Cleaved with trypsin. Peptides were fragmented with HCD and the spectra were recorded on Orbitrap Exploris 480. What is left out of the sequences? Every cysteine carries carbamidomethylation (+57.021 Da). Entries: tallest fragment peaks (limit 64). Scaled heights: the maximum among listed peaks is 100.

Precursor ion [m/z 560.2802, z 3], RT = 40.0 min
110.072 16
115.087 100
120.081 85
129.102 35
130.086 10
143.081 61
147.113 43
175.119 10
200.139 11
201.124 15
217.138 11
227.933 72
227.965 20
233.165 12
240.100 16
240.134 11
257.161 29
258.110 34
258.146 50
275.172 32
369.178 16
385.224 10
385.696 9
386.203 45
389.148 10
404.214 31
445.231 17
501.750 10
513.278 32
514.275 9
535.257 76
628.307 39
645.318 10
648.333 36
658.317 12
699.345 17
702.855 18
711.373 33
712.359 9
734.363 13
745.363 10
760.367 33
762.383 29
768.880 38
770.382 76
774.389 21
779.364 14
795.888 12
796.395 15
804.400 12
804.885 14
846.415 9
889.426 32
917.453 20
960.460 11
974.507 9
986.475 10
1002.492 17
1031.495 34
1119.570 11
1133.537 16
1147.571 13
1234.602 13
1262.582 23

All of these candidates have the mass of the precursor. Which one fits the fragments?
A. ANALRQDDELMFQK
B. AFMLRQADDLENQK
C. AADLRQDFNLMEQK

Option C. Matched b and y ion counts: 3 for A, 3 for B and 15 for C.

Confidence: 0.99
Annotation: {"115.087": "a2", "120.081": "immonium F", "129.102": "y1-H2O", "130.086": "y1-NH3", "143.081": "b2", "147.113": "y1", "240.100": "b3-H2O", "257.161": "y2-H2O", "258.110": "b3", "258.146": "y2-NH3", "275.172": "y2", "385.224": "internal DLR", "385.696": "b7++", "386.203": "y3-H2O", "389.148": "internal MEQ", "404.214": "y3", "513.278": "internal DLRQ", "535.257": "y4", "648.333": "y5", "702.855": "y11-NH3++", "711.373": "y11++", "745.363": "y6-NH3", "760.367": "y12-NH3++", "762.383": "y6", "768.880": "y12++", "770.382": "b7", "795.888": "y13-NH3++", "796.395": "y13-NH3++ isotope", "804.400": "y13++", "917.453": "b8", "1031.495": "b9"}